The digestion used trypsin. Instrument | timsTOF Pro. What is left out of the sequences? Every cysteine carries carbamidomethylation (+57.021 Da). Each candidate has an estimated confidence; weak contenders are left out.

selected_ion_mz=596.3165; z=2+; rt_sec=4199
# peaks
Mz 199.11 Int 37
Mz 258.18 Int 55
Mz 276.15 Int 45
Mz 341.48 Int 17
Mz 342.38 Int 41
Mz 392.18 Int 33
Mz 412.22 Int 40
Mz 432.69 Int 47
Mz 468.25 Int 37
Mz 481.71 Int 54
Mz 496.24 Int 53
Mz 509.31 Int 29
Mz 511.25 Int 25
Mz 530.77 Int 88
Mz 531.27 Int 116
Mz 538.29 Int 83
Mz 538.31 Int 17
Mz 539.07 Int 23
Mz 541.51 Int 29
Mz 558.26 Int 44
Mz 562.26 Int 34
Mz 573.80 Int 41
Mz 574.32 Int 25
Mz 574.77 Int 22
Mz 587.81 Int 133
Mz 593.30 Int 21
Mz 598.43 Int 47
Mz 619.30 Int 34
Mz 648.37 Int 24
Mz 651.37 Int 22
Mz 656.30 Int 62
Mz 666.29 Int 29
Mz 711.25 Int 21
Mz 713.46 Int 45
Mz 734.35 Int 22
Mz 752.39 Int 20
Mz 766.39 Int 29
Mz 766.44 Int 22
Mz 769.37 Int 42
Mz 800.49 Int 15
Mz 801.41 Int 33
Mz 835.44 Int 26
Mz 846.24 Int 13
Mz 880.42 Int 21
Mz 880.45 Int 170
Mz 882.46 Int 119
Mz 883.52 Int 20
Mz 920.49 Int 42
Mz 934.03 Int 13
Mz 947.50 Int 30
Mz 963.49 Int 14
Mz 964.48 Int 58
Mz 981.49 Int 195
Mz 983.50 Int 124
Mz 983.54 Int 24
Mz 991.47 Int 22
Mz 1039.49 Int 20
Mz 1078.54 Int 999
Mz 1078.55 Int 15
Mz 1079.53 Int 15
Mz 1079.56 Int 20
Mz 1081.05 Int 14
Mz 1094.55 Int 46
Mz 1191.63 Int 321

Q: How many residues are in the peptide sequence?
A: Number of residues: 10.

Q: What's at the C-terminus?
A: K, that is, lysine.

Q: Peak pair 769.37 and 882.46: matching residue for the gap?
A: The observed gap, 113.09, agrees with the residue mass of leucine or isoleucine (L/I), 113.08.

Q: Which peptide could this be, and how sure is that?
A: IPTNDIDLYK [99%]

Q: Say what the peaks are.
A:
199.11,internal-PT
530.77,y9-H2O^2+
531.27,y9-NH3^2+
538.29,y4
587.81,prec-NH3^2+
651.37,y5
766.39,y6
769.37,b7
880.45,y7
882.46,b8
963.49,y8-H2O
964.48,y8-NH3
981.49,y8
1078.54,y9
1191.63,prec

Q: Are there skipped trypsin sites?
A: There are none.